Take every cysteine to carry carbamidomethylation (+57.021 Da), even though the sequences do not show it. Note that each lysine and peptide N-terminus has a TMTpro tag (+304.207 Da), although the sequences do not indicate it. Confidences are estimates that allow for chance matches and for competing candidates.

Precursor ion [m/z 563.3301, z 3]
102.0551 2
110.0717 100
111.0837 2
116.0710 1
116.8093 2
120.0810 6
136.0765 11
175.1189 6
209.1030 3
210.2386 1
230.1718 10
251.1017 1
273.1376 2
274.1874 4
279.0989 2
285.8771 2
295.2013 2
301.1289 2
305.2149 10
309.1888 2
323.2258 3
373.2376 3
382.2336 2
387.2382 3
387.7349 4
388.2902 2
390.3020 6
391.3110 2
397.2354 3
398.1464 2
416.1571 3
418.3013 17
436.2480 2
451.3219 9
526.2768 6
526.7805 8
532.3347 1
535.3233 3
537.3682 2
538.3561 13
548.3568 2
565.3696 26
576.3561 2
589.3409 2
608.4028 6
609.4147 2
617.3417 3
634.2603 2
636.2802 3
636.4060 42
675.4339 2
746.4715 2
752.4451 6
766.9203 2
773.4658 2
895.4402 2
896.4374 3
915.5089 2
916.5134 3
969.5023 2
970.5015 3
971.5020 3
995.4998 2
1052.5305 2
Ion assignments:
y1 +K: 451.3219
y2 +S: 538.3561
y4 +DV: 752.4451
y5 +Y: 915.5089
y6 2+ +H: 526.7805
b1 +I: 418.3013
b2 +F: 565.3696
b3 +A: 636.4060
b4 +H: 773.4658
b4 2+: 387.2382
b6 2+ +YD: 526.2768
a1: 390.3020
a2: 537.3682
a3: 608.4028
int. AH: 209.1030
int. YD-CO: 251.1017
int. HY-CO: 273.1376
int. YD: 279.0989
int. HY: 301.1289
int. HYD: 416.1571
H immonium: 110.0717
F immonium: 120.0810
Y immonium: 136.0765
intact tag: 305.2149
Proposed sequence: IFAHYDVSK (99%)
Molecular formula: C67[13C]14H124N14[15N]4O20; Calculated mass: 1686.9590 Da; Matched intensity: 74%; Backbone bonds with an ion: 8 of 8; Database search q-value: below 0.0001; Protein match: Secretagogin (Scgn, Q91WD9); Location: 205-213; Neutral mass: 1686.968 Da; Stretches of unproven order: none

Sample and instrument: The analysed material came from Mus musculus. The protease here was trypsin. Instrument | Orbitrap Fusion Lumos.